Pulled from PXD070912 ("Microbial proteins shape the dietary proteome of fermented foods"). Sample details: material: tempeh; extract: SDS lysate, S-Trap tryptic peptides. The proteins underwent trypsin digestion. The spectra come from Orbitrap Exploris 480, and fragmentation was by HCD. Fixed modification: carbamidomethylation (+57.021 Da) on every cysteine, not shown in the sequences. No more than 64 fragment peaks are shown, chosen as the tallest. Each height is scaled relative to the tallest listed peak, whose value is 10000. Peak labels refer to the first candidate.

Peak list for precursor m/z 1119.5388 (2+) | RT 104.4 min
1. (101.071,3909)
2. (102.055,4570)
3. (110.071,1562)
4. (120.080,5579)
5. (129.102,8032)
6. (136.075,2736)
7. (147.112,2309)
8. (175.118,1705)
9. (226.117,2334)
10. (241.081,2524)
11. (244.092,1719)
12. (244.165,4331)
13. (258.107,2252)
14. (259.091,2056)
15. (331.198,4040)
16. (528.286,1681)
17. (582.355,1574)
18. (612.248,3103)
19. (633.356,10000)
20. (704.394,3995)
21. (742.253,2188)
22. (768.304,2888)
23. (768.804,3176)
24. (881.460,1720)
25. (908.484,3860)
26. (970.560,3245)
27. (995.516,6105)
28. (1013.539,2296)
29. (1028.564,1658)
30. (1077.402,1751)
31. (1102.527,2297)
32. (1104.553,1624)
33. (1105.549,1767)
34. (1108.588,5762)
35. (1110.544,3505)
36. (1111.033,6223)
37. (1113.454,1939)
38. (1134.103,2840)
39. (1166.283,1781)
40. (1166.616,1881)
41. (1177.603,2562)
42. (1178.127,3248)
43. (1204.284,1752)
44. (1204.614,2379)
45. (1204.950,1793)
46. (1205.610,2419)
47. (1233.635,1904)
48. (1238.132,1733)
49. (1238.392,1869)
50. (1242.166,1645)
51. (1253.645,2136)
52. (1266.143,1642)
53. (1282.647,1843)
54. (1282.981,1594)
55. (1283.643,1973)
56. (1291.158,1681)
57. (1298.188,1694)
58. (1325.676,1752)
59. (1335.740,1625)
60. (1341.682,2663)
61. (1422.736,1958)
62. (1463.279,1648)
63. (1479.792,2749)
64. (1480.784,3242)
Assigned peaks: a1 101.071; immonium E 102.055; immonium F 120.080; y1-H2O 129.102; y1 147.112; b2-NH3 241.081; b2 258.107; y5 633.356; y6 704.394; b6-NH3 742.253; y8 908.484; y9 995.516; y10 1108.588; y12 1335.740; y13 1422.736; y14 1479.792; y14 iso1 1480.784
Likeliest peptide: QEEENEGSNILSGFAPEFLK [confident]
Modifications: none
Mass error: +6.4 ppm
Matched intensity: 40%
Order not shown by the fragments: Q1-E2, E3-E6, N9-I10, G13-F14, P16-L19